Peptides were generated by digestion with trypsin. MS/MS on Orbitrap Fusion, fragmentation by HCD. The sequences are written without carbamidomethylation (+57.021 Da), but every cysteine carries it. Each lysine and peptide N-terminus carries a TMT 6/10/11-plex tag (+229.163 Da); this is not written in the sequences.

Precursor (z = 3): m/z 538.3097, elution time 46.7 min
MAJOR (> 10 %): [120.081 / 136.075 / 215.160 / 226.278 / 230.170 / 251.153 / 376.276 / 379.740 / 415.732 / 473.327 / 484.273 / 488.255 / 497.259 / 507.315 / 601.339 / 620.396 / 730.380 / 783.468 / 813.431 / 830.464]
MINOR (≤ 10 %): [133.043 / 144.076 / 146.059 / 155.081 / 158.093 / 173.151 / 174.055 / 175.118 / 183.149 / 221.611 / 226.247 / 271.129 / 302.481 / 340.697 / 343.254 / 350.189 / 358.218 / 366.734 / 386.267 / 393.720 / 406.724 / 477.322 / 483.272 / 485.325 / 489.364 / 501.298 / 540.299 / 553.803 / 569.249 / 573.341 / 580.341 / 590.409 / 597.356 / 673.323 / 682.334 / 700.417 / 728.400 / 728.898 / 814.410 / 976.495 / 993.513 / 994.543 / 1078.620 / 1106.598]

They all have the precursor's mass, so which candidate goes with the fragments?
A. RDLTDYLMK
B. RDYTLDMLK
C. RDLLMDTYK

(A)
Looking at matched b and y ions, we get 14 for A, 8 for B and 4 for C.

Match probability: 99%
Fragment assignments: 136.075 (immonium Y); 230.170 (whole tag); 251.153 (b2 2+); 358.218 (b4 2+); 376.276 (y1); 386.267 (b1); 406.724 (b5-H2O 2+); 415.732 (b5 2+); 484.273 (b2-NH3); 488.255 (b6-H2O 2+); 497.259 (b6 2+); 501.298 (b2); 507.315 (y2); 553.803 (b7 2+); 597.356 (b3-NH3); 620.396 (y3); 783.468 (y4); 813.431 (b5-NH3); 830.464 (b5); 976.495 (b6-NH3); 993.513 (b6); 1106.598 (b7)